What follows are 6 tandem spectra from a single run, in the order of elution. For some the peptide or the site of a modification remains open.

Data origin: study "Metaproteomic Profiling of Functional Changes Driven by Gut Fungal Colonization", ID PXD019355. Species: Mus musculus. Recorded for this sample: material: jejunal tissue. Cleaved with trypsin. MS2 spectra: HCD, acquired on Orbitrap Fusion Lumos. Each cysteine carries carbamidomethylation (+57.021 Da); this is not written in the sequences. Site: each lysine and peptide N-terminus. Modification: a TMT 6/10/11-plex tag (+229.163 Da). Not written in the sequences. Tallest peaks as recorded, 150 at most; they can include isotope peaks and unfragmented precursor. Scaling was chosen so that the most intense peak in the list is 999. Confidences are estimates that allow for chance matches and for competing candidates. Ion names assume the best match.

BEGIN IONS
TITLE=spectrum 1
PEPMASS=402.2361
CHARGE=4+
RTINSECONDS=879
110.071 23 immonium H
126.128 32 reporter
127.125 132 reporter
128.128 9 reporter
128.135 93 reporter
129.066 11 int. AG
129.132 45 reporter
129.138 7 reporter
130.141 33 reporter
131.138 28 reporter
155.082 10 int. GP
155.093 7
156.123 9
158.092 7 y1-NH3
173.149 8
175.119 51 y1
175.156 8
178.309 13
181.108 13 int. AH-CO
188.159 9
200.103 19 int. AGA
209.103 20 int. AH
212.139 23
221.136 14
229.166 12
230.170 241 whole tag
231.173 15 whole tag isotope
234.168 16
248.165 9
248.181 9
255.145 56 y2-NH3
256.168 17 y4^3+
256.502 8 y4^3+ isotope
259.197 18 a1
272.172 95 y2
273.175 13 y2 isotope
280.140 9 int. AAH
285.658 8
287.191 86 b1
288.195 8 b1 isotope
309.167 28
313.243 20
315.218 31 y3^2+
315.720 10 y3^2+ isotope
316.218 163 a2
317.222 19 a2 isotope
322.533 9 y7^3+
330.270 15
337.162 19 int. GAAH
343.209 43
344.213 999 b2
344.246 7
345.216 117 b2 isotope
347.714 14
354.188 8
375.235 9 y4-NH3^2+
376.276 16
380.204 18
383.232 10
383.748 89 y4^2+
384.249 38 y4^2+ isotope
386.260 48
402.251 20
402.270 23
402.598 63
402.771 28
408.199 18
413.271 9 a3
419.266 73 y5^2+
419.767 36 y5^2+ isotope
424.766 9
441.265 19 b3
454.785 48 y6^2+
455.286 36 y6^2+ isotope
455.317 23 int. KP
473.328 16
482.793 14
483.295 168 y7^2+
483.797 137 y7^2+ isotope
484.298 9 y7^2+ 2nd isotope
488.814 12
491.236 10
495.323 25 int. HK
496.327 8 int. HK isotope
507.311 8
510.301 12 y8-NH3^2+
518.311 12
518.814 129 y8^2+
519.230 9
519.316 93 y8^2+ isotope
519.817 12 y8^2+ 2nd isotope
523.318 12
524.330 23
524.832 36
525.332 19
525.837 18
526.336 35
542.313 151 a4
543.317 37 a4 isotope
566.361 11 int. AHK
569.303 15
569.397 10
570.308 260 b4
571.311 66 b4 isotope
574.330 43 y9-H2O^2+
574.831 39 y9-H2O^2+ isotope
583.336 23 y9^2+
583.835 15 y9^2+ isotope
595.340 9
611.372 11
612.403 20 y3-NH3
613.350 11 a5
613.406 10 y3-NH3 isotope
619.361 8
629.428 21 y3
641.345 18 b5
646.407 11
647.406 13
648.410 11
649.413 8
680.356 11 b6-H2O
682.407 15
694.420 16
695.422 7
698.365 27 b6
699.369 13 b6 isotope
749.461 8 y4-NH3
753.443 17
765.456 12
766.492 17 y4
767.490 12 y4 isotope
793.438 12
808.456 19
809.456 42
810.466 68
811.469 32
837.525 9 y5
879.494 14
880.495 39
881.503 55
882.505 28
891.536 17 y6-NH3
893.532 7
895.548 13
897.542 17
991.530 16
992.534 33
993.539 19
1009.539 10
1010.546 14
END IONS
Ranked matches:
* GGPEAGAAHKPR (firm, 99%)
Elemental formula: C64[13C]8H118N20[15N]2O19; Observed mass: 1604.915 Da; Termini: one end was not made by the enzyme; Residues whose order the peaks leave open: none

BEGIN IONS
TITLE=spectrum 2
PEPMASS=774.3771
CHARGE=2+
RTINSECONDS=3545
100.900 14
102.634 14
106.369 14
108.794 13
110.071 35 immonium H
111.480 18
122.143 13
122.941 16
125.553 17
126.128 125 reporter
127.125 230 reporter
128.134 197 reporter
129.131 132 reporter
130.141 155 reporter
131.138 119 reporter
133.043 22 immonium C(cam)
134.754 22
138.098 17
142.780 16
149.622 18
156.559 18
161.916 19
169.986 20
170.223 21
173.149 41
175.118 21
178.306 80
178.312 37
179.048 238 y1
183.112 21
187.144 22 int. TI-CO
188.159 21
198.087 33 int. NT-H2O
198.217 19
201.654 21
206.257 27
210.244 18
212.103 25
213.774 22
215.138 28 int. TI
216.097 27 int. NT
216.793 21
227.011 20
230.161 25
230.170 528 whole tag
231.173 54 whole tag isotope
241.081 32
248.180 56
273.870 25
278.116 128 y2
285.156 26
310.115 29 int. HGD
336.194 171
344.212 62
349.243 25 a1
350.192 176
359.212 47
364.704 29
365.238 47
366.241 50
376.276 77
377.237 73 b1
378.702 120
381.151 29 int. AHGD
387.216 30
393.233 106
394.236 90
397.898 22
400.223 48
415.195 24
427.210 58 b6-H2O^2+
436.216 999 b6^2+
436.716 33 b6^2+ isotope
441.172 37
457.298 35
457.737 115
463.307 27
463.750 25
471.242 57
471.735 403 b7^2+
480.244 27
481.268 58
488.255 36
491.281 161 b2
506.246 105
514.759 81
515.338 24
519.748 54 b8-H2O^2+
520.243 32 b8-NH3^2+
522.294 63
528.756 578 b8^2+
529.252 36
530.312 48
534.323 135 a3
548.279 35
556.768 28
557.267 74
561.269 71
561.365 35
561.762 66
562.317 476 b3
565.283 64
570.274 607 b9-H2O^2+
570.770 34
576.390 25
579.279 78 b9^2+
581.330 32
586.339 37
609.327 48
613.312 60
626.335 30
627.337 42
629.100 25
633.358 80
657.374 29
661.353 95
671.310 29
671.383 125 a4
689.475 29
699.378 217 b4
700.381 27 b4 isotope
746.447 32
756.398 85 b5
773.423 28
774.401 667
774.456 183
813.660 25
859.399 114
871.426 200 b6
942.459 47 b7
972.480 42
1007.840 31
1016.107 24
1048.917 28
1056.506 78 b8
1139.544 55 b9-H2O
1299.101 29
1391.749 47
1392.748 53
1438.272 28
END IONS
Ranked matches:
* FNAHGDANTIVC (firm, 99%)
Elemental formula: C63[13C]4H103N18[15N]O21S; Organism: Mus musculus; Observed mass: 1546.740 Da; Termini: one end was not made by the enzyme; Residues whose order the peaks leave open: none

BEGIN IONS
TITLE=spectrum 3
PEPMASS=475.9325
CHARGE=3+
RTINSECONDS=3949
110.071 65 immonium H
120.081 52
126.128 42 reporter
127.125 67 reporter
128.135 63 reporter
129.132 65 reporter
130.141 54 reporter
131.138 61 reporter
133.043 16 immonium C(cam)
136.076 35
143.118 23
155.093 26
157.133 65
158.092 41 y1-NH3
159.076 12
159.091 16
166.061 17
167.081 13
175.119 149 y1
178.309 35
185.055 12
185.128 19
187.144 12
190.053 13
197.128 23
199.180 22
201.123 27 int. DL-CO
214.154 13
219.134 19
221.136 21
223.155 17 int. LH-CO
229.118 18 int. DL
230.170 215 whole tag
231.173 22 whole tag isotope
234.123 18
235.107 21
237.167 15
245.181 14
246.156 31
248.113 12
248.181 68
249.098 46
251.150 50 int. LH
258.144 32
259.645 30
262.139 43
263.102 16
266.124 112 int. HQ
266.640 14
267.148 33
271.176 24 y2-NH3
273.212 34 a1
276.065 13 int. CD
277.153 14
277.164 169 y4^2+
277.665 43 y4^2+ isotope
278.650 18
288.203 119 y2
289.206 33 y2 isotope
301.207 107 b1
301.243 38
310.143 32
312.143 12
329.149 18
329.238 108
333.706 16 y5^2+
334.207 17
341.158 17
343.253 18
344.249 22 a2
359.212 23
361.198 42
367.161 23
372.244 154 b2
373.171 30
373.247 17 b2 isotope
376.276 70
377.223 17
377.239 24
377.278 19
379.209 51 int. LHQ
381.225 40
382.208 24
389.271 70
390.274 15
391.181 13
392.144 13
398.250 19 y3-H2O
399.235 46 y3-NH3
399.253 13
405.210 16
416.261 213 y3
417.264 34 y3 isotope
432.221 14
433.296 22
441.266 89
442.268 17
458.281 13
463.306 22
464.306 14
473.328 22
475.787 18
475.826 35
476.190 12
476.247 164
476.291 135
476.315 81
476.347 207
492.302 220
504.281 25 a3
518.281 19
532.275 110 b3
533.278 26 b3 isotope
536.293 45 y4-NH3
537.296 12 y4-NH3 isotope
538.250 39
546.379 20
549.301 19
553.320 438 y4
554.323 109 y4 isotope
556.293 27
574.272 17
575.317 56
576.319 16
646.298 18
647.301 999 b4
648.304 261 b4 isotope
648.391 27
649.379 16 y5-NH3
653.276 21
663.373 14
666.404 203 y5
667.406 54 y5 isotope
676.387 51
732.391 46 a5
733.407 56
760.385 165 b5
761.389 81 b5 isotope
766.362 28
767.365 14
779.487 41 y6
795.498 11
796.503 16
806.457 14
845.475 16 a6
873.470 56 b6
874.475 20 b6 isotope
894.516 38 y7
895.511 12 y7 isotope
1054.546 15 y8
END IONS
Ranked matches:
* AACDLLHQLR (firm, 99%)
Elemental formula: C58[13C]4H105N18[15N]O17S; Organism: Mus musculus; Observed mass: 1424.776 Da; Termini: one end was not made by the enzyme; Residues whose order the peaks leave open: none

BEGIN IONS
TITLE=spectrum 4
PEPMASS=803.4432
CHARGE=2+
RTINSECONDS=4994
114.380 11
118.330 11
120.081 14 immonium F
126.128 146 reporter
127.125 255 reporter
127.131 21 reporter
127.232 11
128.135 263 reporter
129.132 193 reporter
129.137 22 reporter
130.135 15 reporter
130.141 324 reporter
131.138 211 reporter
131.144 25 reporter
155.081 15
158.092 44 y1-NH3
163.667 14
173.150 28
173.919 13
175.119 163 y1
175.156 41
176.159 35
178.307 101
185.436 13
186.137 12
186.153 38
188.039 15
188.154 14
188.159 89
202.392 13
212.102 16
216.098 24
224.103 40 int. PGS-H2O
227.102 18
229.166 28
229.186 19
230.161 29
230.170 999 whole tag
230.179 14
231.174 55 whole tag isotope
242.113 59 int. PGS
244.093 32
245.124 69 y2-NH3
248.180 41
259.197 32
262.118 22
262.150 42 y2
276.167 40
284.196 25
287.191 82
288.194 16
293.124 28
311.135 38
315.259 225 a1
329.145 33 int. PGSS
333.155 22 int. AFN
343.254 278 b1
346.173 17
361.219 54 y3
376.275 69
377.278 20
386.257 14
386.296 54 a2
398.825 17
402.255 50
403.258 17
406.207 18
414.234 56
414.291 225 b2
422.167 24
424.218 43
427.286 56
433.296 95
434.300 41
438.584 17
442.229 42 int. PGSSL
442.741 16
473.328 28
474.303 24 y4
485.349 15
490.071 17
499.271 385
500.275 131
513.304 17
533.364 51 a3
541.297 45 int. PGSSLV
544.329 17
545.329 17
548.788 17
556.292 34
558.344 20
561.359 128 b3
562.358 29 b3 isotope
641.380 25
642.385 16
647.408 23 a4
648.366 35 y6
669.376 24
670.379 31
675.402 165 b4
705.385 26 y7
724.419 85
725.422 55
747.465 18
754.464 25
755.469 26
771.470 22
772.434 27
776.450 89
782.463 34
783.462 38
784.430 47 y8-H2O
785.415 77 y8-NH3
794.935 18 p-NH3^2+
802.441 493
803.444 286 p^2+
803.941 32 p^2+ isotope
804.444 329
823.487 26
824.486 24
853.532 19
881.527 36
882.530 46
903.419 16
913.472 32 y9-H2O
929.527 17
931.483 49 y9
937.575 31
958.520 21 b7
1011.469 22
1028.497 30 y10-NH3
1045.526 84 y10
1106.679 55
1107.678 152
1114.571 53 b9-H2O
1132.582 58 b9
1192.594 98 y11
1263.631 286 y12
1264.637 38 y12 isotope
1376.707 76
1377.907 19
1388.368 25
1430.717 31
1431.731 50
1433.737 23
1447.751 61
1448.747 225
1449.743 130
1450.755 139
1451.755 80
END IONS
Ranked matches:
* IAFNEPGSSLVSR (firm, 99%)
Elemental formula: C68[13C]4H117N18[15N]O22; Observed mass: 1604.872 Da; Termini: one end was not made by the enzyme; Residues whose order the peaks leave open: E5-P6

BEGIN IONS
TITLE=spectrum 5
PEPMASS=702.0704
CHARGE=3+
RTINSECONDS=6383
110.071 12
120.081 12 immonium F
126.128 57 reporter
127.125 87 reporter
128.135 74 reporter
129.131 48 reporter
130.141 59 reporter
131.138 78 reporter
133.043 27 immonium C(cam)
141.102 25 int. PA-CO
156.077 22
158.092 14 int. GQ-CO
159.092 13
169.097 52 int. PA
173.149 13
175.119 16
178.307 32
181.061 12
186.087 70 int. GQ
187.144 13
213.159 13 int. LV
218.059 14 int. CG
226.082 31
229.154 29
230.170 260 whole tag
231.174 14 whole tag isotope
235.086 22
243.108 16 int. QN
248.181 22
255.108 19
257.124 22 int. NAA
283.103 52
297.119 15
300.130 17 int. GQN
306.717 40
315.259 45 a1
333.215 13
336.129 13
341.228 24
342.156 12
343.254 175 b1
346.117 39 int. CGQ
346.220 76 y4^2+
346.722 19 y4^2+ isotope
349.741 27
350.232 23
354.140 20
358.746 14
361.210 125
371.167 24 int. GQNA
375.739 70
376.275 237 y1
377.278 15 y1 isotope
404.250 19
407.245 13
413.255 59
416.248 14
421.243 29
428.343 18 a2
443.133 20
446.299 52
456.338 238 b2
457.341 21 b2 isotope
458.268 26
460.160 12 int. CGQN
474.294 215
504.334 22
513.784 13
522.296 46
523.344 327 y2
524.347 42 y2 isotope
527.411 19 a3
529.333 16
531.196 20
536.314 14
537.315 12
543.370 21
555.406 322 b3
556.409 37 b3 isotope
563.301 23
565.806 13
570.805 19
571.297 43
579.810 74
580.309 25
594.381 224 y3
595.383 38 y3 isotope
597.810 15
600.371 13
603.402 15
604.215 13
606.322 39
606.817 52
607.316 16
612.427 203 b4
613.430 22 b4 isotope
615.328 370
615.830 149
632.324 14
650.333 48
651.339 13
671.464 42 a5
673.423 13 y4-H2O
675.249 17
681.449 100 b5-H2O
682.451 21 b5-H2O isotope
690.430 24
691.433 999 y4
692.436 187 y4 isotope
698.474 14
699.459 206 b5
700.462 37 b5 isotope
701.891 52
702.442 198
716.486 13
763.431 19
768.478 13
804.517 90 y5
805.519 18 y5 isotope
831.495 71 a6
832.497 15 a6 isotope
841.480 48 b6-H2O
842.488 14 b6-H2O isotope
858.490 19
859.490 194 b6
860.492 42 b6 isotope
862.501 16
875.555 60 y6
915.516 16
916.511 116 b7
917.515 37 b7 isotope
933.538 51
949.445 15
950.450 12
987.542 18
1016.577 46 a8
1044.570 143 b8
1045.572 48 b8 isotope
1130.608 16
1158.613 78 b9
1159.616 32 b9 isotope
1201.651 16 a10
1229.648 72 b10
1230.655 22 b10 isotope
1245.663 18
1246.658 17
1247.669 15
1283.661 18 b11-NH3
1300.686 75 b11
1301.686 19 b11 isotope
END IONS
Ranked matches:
* LLVGSCGQNAALPAFK (firm, 99%)
Elemental formula: C89[13C]8H160N22[15N]2O25S; Organism: Mus musculus; Observed mass: 2103.189 Da; Termini: one end was not made by the enzyme; Residues whose order the peaks leave open: none

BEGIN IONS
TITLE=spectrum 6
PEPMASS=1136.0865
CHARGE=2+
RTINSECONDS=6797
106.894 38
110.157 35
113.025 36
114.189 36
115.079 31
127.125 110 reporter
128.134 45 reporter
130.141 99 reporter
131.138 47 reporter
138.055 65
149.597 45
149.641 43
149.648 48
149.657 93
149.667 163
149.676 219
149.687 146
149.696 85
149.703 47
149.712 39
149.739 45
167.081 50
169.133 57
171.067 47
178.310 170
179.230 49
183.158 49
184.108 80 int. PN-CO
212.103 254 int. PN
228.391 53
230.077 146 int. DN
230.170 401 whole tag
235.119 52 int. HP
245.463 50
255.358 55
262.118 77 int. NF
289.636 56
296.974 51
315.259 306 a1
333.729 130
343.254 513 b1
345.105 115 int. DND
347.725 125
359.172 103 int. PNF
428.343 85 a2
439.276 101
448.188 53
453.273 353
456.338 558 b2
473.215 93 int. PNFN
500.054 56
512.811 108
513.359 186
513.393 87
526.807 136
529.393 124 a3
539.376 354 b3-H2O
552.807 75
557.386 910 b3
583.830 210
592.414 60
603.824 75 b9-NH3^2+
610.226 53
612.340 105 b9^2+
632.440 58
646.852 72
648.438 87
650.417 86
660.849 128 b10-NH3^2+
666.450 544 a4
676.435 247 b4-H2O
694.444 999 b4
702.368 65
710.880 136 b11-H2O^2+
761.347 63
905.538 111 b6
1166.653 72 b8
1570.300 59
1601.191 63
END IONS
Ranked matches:
* IITHPNFNGNTLDNDIML (fair, 80%)
Observed mass: 2270.158 Da